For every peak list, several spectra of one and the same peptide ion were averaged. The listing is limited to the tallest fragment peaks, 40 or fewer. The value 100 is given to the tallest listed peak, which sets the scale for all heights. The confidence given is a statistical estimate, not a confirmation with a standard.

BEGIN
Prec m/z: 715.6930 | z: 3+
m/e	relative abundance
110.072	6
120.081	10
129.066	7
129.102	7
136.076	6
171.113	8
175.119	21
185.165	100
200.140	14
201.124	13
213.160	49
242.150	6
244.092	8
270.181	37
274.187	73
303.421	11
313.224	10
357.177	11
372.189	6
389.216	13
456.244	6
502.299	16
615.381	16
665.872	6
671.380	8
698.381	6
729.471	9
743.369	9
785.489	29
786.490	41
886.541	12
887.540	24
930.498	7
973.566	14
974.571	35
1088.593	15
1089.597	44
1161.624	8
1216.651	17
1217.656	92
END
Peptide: VSEVGDGNLNMVFIVEGTHK - 0.60
Marked peaks: {"110.072": "imm. H", "120.081": "imm. F", "129.102": "y1-H2O", "930.498": "y8"}

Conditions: Sampled organism(s): Escherichia coli. Note that fragmentation was by HCD.